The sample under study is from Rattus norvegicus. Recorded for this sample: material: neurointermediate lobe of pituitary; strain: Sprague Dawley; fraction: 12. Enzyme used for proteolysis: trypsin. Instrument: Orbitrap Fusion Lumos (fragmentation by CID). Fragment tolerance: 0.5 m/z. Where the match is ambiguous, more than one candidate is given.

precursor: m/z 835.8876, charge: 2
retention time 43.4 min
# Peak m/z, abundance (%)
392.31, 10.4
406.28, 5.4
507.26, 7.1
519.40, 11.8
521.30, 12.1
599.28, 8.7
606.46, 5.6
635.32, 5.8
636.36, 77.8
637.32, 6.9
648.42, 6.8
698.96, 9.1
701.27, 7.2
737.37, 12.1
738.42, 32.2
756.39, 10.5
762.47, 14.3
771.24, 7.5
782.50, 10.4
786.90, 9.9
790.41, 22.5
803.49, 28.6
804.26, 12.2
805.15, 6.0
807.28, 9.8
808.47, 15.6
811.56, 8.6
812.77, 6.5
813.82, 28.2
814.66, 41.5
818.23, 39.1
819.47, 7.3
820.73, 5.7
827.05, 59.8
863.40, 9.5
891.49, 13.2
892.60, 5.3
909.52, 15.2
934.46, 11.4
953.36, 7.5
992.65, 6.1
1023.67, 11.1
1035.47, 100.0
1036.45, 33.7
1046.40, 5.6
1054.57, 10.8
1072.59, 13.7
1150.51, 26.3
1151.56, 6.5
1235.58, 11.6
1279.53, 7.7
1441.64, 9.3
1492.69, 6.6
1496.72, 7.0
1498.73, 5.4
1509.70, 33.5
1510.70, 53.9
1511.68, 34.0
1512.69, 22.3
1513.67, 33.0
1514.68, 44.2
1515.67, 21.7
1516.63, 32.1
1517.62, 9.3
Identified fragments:
599.28  y(4)
762.47  y(5)
863.40  y(6)
934.46  y(7)
1035.47  y(8)
1150.51  y(9)
1279.53  y(10)
392.31  b(1)
521.30  b(2)
636.36  b(3)
737.37  b(4)
808.47  b(5)
909.52  b(6)
1072.59  b(7)
1235.58  b(8)
1496.72  b(10)
790.41  b(5)-H2O
891.49  b(6)-H2O
1054.57  b(7)-H2O
827.05  p-H2O++
637.32  b(3) 13C
892.60  b(6)-H2O 13C
1036.45  y(8) 13C
1151.56  y(9) 13C
ID: (tmtpro)-SEDTATYYC(cam)TR, probability 0.99
Mods: a TMTpro tag on the N-terminus and carbamidomethylation on C9
Monoisotopic mass: 1669.7578 Da
Precursor mass error: +1.7 ppm
Bonds covered: 9 of 10
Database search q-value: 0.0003
Neutral mass: 1669.761 Da
Stretches of unproven order: C9-T10